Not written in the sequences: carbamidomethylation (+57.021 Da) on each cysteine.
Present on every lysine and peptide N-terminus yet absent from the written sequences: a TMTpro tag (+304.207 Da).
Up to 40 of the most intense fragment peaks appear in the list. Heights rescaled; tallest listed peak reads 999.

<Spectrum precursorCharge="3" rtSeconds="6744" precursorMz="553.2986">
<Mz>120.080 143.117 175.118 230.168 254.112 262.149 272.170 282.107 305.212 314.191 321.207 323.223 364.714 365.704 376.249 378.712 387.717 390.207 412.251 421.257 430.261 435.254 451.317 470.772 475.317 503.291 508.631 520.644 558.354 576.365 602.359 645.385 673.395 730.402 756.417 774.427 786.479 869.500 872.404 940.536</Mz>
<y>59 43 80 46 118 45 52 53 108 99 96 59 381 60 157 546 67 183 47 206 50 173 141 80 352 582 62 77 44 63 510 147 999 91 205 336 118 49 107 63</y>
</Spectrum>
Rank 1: AVTS[Phospho]EIAVLQSR
Confidence: 95%
Theoretical neutral mass: 1656.8772 Da | Precursor error: -2.0 ppm | Intensity explained: 57% | Backbone bonds with an ion: 10 of 11 | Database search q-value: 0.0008 | Neutral mass: 1656.874 Da
Peak assignments:
673.395,y6
503.291,y4
602.359,y5
475.317,b2
774.427,b5-H3PO4
390.207,y3
376.249,b1
645.385,b4-H3PO4
786.479,y7
305.212,cleaved tag
872.404,b5
175.118,y1
576.365,b3
412.251,int(AVLQ)
262.149,y2
558.354,b3-H2O

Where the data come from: Recorded for this sample: fraction: 1. Proteins were cut into peptides with trypsin. Acquired with HCD fragmentation.